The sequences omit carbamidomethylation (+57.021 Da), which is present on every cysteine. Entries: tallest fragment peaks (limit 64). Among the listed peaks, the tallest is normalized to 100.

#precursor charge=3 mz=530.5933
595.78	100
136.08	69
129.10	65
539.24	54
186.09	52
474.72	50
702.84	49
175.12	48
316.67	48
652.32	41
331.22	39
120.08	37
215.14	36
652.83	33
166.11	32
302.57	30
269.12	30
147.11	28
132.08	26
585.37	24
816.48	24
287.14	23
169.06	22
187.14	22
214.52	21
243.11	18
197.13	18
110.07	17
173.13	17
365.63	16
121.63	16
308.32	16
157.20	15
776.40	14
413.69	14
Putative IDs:
1. ANTLIESGGDWDRR (99%)
Modifications: none | Elemental formula: C66H104N22O24 | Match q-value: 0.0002 | From protein: PCI domain-containing protein (ASPBRDRAFT_190948, A0A1L9V1I8) | Organism: Aspergillus brasiliensis | Observed mass: 1588.758 Da | Stretches of unproven order: A1-N2, S7-D10, W11-D12
Labelled peaks: y2++ (166.11); b2-NH3 (169.06); y1 (175.12); b2 (186.09); int(TL-CO) (187.14); int(TL-H2O) (197.13); int(TL) (215.14); b3-H2O (269.12); b3 (287.14); y4++ (316.67); y2 (331.22); y8++ (474.72); y9++ (539.24); y10++ (595.78); y11++ (652.32); y12++ (702.84)

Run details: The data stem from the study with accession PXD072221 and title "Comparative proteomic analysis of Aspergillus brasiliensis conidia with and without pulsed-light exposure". The analysed material came from Aspergillus brasiliensis CBS 101740. The sample: strain: CBS 101740; material: conidia; treatment: pulsed light; dose: 1.24 J/cm2. Digestion: trypsin. Mass spectrometer used: Q Exactive HF.